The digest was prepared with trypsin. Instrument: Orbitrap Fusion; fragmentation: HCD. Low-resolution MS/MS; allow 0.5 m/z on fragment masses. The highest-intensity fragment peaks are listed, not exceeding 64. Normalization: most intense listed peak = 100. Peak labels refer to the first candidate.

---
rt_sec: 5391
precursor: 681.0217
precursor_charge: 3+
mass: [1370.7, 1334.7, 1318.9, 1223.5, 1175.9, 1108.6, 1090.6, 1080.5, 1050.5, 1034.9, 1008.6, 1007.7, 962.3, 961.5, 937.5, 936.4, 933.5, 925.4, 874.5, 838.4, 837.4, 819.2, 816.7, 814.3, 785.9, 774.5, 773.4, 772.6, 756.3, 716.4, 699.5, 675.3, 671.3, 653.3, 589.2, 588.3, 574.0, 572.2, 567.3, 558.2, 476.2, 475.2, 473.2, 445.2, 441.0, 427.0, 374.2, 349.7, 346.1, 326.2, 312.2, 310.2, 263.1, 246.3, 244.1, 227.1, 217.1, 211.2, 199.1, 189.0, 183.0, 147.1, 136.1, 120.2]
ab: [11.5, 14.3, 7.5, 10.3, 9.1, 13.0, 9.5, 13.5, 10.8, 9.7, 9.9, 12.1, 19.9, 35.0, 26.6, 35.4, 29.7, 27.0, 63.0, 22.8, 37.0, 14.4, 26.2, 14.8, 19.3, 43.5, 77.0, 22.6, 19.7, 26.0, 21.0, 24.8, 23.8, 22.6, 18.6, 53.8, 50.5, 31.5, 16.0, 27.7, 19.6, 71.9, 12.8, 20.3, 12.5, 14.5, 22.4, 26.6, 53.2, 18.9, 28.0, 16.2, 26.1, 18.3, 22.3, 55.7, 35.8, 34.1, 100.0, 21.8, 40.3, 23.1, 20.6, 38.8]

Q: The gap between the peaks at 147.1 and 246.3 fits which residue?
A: A residue mass of 99.1, that of valine (V), matches the observed gap of 99.2.

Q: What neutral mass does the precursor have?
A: The calculation (m/z − 1.00728) × 3 returns 2040.043 Da.

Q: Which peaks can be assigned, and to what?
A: 120.2 immonium F | 147.1 y1 | 199.1 a2 | 227.1 b2 | 246.3 y2 | 374.2 y3 | 475.2 y4 | 476.2 y4 isotope | 572.2 b5 | 588.3 y5 | 589.2 y5 isotope | 653.3 b6-18 | 671.3 b6 | 675.3 p-18(3+) | 716.4 y6 | 773.4 y7 | 774.5 y7 isotope | 874.5 y8 | 933.5 b8 | 961.5 y9 | 962.3 y9 isotope | 1080.5 b9 | 1108.6 y10 | 1223.5 y11 | 1370.7 y12

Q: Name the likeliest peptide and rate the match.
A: LLSEEVFDFSTGQITQVK - 99%